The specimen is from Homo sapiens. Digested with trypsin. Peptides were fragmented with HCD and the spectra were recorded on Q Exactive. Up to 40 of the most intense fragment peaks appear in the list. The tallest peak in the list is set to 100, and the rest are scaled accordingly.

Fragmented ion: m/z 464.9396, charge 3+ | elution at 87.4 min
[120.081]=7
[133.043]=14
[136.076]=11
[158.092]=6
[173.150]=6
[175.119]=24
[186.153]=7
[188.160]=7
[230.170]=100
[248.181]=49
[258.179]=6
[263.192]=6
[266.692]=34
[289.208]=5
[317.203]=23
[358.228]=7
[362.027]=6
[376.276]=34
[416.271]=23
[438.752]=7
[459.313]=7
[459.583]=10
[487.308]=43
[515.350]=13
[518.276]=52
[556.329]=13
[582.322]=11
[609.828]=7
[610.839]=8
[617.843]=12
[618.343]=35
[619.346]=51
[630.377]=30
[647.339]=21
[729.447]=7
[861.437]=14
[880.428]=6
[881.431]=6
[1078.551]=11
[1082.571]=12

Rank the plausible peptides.
(tmt)-SVAC(cam)VDRK(tmt)
Confidence: 0.99

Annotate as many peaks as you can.
mz,ion
133.043,Imm-C(cam)
230.170,intact tag
258.179,y2-17(2+)
266.692,y2(2+)
289.208,a1
317.203,b1
376.276,y1
416.271,b2
459.313,a3
487.308,b3
515.350,y2-17
619.346,a4
630.377,y3-17
647.339,b4
729.447,y4-17
861.437,b6

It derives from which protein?
Cartilage acidic protein 1 (CRTAC1, Q9NQ79), residues 179 to 186.

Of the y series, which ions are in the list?
y1 and y2.